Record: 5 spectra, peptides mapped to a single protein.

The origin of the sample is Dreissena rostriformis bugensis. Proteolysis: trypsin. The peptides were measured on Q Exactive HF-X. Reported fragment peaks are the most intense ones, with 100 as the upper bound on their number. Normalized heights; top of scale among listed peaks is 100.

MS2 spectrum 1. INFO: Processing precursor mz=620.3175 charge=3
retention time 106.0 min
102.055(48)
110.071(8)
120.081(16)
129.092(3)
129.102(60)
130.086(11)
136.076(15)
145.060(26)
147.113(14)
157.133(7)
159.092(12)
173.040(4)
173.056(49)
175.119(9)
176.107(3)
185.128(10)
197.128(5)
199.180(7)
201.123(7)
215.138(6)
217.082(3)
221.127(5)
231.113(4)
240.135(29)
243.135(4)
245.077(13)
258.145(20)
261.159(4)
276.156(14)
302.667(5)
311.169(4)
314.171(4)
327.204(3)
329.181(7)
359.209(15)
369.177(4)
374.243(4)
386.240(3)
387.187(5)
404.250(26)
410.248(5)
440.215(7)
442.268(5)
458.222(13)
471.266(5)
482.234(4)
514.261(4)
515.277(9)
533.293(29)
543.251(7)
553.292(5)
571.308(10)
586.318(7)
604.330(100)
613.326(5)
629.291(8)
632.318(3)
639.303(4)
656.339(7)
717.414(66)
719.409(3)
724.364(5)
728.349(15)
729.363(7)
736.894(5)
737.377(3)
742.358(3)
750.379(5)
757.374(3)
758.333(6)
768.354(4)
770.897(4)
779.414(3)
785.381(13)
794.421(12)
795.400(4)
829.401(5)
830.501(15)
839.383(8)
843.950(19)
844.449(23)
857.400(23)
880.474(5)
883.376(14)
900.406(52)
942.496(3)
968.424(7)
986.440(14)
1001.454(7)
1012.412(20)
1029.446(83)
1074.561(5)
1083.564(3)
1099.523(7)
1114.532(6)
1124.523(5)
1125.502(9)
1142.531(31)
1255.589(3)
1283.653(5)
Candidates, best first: {"(carb)-EVDRLEDELLAEKEK": "good"}
Peak identities: imm. E = 102.055 | y1-18 = 129.102 | y1-17 = 130.086 | a1 = 145.060 | y1 = 147.113 | internal LA-28 = 157.133 | b1 = 173.056 | internal LA = 185.128 | internal LE-28 = 215.138 | internal ED-28 = 217.082 | internal LE = 243.135 | internal ED = 245.077 | y2-18 = 258.145 | y2 = 276.156 | y5^2 = 302.667 | internal AEK-18 = 311.169 | internal LAE = 314.171 | internal AEK = 329.181 | y6^2 = 359.209 | internal EKE-18 = 369.177 | y3-18 = 386.240 | internal EKE = 387.187 | y3 = 404.250 | internal LAEK = 442.268 | internal AEKE = 458.222 | y8-18^2 = 471.266 | internal DRLE = 514.261 | y4-18 = 515.277 | y4 = 533.293 | b4 = 543.251 | y5-18 = 586.318 | y5 = 604.330 | b5-17 = 639.303 | b5 = 656.339 | y6 = 717.414 | b12^2 = 728.349 | y12^2 = 736.894 | b6-17 = 768.354 | b6 = 785.381 | y13^2 = 794.421 | y7 = 830.501 | y14^2 = 843.950 | y14^2 M+1 = 844.449 | b7-17 = 883.376 | b7 = 900.406 | a8 = 1001.454 | b8-17 = 1012.412 | b8 = 1029.446 | y9 = 1074.561 | a9 = 1114.532 | b9-18 = 1124.523 | b9-17 = 1125.502 | b9 = 1142.531

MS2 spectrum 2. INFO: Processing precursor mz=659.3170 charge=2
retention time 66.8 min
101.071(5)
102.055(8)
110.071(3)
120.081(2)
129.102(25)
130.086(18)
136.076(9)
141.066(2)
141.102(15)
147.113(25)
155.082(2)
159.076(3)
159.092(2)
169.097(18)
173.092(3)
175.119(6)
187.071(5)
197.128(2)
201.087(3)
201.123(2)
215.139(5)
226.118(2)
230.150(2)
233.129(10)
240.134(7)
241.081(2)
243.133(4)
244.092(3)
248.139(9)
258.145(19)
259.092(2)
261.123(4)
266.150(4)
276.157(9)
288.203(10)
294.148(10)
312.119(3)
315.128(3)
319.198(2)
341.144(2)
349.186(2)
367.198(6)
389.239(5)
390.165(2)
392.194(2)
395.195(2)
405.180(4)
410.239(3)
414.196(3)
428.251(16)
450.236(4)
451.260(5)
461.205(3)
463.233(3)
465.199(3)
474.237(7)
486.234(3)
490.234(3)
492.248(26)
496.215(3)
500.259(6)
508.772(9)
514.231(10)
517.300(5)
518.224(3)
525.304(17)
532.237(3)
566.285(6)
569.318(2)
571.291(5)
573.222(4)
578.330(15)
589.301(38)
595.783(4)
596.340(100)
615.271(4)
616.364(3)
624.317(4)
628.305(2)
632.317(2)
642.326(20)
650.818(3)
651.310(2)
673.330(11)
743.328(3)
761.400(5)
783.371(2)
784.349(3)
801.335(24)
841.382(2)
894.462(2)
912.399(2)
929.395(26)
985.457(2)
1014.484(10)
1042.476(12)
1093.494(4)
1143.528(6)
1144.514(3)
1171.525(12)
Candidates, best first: {"ADDDRIDQLEK": "firm"}
Peak identities: imm. Q = 101.071 | imm. E = 102.055 | y1-18 = 129.102 | y1-17 = 130.086 | y1 = 147.113 | a2 = 159.076 | b2 = 187.071 | y2-18 = 258.145 | y2 = 276.157 | y3 = 389.239 | y7^2 = 451.260 | b8^2 = 465.199 | y8-17^2 = 500.259 | y8^2 = 508.772 | y4 = 517.300 | y9^2 = 566.285 | b5 = 573.222 | y5 = 632.317 | b7 = 801.335 | b8 = 929.395 | a9 = 1014.484 | b9 = 1042.476 | a10 = 1143.528 | b10 = 1171.525

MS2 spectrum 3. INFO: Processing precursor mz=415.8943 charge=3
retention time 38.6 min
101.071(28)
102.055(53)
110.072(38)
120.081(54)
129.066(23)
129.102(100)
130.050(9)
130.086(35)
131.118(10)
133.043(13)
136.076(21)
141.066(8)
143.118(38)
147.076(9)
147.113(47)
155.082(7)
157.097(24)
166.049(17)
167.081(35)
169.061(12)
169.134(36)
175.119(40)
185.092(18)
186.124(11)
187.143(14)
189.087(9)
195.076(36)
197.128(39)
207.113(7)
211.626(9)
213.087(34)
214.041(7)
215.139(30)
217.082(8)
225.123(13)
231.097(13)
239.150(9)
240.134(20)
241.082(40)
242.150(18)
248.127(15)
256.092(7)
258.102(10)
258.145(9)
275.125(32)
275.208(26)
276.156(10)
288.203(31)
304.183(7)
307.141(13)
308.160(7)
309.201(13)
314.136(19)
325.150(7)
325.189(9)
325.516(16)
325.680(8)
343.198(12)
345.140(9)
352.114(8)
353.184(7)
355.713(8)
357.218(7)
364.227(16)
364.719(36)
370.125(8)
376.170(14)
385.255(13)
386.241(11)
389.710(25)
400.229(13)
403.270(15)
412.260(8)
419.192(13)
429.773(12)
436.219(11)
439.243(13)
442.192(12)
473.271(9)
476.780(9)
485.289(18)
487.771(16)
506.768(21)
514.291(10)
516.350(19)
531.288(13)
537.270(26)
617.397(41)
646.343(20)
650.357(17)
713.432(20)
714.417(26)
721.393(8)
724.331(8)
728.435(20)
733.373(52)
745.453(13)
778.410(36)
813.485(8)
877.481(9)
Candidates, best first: {"EEELQTLQKK": "firm"}
Peak identities: imm. Q = 101.071 | a1 = 102.055 | y1-18 = 129.102 | y1-17 = 130.086 | y1 = 147.113 | a2 = 231.097 | b2-18 = 241.082 | y2 = 275.208 | y5^2 = 309.201 | internal LQT-18 = 325.189 | internal LQT = 343.198 | y6-18^2 = 364.227 | y6-17^2 = 364.719 | b3-18 = 370.125 | y3-18 = 385.255 | y3-17 = 386.241 | y3 = 403.270 | y7^2 = 429.773 | y8-18^2 = 485.289 | y4 = 516.350 | y5 = 617.397 | y6-17 = 728.435 | y6 = 745.453

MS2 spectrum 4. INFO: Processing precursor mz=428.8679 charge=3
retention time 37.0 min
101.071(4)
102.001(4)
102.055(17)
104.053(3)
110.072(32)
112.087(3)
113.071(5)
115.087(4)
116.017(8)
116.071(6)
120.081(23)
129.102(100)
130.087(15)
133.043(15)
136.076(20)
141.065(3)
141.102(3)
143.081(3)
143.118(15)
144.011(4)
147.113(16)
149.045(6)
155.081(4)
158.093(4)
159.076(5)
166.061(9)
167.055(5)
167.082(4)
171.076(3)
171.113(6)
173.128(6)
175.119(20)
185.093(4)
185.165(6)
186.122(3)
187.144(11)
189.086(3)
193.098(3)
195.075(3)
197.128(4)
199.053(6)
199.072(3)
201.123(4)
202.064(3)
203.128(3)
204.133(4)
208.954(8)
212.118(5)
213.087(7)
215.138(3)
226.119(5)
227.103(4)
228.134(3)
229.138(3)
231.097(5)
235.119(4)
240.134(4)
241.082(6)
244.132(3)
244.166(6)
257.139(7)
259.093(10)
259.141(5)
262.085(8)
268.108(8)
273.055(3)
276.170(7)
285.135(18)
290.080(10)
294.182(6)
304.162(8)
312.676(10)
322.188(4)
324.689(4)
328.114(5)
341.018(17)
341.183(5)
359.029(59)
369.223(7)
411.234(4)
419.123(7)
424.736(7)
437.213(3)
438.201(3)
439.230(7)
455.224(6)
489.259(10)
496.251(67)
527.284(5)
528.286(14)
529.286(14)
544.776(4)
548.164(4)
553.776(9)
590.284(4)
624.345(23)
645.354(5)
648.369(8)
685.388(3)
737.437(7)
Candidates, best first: {"C(cam)EEEIKGYTR": "firm"}
Peak identities: imm. E = 102.055 | imm. R-17 = 112.087 | a1 = 133.043 | imm. Y = 136.076 | y1-17 = 158.093 | y1 = 175.119 | y2-17 = 259.141 | a2 = 262.085 | y2 = 276.170 | b2 = 290.080 | y5-17^2 = 304.162 | y5^2 = 312.676 | y6^2 = 369.223 | b3 = 419.123 | y7-18^2 = 424.736 | y3 = 439.230 | y8-18^2 = 489.259 | y4 = 496.251 | b4 = 548.164 | y9-18^2 = 553.776 | y5 = 624.345 | y6 = 737.437

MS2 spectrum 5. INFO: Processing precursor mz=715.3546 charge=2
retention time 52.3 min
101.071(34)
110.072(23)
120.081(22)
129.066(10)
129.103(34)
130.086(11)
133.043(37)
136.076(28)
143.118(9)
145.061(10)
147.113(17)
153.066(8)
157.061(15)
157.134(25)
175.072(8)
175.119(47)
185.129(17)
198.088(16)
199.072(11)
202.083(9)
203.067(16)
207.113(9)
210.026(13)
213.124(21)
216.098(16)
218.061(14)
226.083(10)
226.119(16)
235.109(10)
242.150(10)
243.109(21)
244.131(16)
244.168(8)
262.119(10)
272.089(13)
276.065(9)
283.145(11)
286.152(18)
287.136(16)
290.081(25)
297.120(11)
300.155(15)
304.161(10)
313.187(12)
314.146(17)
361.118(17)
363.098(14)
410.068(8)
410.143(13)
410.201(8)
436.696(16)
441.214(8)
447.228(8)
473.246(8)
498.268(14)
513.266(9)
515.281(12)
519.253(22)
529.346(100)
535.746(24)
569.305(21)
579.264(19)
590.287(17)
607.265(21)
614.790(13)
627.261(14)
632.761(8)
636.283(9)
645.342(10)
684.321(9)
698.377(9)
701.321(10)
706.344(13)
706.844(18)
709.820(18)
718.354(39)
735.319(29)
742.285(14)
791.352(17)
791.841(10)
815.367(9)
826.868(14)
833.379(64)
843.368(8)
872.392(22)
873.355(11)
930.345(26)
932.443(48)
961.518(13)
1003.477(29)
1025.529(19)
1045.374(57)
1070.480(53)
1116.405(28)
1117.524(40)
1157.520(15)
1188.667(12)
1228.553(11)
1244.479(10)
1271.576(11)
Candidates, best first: {"ALQNAVDQASQRE": "firm"}
Peak identities: imm. Q = 101.071 | a2 = 157.134 | b2 = 185.129 | y2-18 = 286.152 | y2-17 = 287.136 | y2 = 304.161 | b3 = 313.187 | internal QNA = 314.146 | b4-17 = 410.201 | b5 = 498.268 | y4 = 519.253 | y5 = 590.287 | y11-17^2 = 614.790 | y6-17 = 701.321 | precursor-18^2 = 706.344 | precursor-17^2 = 706.844 | y6 = 718.354 | y7-18 = 815.367 | y7 = 833.379 | y8 = 932.443 | y9 = 1003.477 | y10 = 1117.524 | y11-17 = 1228.553

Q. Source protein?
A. Tropomyosin (DPMN_114642, A0A9D4QRY0, Dreissena polymorpha).

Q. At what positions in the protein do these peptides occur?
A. EEELQTLQKK (40-49), CEEEIKGYTR (81-90), ADDDRIDQLEK (136-146), ALQNAVDQASQRE (206-218), EVDRLEDELLAEKEK (252-266).

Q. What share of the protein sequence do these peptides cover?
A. Covered: 59 of 284 residues = 21%.